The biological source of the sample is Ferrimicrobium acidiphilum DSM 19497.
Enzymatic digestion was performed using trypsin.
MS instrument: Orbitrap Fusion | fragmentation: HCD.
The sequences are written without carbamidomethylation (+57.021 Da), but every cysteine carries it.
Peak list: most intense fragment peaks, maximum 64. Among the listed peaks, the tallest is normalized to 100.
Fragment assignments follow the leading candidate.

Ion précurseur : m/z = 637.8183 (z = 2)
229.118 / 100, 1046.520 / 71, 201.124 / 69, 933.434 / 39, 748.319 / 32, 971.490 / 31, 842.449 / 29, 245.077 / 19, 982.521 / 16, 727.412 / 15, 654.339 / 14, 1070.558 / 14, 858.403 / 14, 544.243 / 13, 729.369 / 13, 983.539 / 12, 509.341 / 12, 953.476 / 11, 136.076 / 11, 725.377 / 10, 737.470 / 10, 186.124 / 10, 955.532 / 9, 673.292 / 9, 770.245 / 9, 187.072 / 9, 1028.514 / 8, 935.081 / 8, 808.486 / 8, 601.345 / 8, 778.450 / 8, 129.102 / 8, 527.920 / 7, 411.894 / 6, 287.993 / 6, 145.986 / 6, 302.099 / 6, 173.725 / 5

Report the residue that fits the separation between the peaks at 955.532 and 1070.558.
Gap: 115.026 | Match: aspartate (D) | Residue mass: 115.027

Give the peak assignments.
b2 at 229.118, y10 at 1046.520, a2 at 201.124, y9 at 933.434, y7 at 748.319, int(DE) at 245.077, y10-64 at 982.521, b10 at 1070.558, y8-18 at 858.403, int(PIAM(+15.99)D) at 544.243, int(GK) at 186.124, b9 at 955.532, y2-18 at 187.072, y10-18 at 1028.514, b8 at 808.486, y3-18 at 302.099

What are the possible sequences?
VELGKPIAM(+15.99)DEG [99%]

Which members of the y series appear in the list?
y7, y9 and y10.

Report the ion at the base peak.
The ion b2 gives the peak at m/z 229.118; it corresponds to the first 2 residues (VE), charge 1+.